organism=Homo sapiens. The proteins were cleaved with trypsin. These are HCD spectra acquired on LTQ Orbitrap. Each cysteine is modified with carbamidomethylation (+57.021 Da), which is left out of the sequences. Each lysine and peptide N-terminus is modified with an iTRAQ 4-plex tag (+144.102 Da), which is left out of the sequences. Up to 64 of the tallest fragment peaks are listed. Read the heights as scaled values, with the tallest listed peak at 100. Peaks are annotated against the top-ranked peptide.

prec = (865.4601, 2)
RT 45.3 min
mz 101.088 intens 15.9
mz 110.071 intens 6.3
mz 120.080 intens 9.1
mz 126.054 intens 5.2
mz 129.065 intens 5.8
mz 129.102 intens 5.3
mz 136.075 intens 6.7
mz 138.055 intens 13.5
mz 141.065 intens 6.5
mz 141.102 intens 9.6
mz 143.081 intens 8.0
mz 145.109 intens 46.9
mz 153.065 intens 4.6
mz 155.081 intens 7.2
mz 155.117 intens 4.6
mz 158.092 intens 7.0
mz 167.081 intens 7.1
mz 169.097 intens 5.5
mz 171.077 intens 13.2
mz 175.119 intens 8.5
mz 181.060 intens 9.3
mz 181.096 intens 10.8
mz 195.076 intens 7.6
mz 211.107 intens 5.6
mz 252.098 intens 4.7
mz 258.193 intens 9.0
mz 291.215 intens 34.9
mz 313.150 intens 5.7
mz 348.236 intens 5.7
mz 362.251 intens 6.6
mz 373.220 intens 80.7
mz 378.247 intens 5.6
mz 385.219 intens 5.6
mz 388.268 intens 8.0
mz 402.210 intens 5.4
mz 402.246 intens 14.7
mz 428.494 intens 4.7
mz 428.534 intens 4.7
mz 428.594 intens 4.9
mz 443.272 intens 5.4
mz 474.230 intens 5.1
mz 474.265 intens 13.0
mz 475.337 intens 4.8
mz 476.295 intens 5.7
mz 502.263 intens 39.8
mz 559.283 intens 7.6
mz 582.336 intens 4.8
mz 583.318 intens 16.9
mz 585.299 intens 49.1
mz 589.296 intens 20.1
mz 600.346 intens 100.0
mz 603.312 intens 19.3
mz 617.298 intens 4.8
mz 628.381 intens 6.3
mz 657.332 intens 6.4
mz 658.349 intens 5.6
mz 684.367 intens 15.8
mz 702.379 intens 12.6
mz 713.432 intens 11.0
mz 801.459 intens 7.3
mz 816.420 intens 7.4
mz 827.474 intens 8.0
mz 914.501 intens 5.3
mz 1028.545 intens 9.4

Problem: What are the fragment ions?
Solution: 145.109 -> cleaved tag | 158.092 -> y1-NH3 | 175.119 -> y1 | 258.193 -> b1 | 313.150 -> internal PTN | 373.220 -> b2 | 385.219 -> y3-NH3 | 402.246 -> y3 | 474.265 -> a3 | 502.263 -> b3 | 582.336 -> y5-H2O | 583.318 -> y5-NH3 | 585.299 -> b4-H2O | 600.346 -> y5 | 603.312 -> b4 | 684.367 -> b5-H2O | 702.379 -> b5 | 713.432 -> y6 | 816.420 -> b6 | 827.474 -> y7 | 914.501 -> y8 | 1028.545 -> y9

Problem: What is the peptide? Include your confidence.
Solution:
* IDETVNSNIPTNLR (prob. 99%)

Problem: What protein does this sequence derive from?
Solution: Fibrinogen beta chain (FGB, P02675), residues 183 to 196.

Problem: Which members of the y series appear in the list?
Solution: y1, y3, y5, y6, y7, y8 and y9.

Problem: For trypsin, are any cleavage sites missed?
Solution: Missed sites: 0.